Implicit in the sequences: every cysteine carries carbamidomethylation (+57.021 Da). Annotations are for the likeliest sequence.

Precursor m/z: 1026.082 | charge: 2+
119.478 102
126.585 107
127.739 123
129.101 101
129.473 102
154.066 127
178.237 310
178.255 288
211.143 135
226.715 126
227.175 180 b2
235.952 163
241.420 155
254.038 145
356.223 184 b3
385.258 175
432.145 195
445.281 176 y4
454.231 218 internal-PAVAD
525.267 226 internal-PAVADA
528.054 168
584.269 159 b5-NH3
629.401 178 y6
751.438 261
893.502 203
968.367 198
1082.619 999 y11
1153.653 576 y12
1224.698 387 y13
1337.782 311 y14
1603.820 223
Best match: LLEMNLLAAPAVADAILANK (90%)
Molecular formula: C92H159N23O27S
Calculated monoisotopic mass: 2050.1496 Da
Matched intensity: 51%
Bonds covered: 8 of 19
Source protein: Probable clathrin heavy chain 1 (chc-1, P34574)
Taxon: Caenorhabditis elegans
Order not shown by the fragments: M4-L6, P10-D14, A15-I16, L17-K20

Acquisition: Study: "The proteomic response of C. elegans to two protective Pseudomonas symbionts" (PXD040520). The specimen is from Caenorhabditis elegans. Sample details: material: whole body; genotype: wild type; treatment: Escherichia coli OP50 (control); time: 12 h post L4 (young adult); medium: peptone-free medium plates. Digested with trypsin. How were the spectra acquired? On Orbitrap Fusion Lumos, using HCD.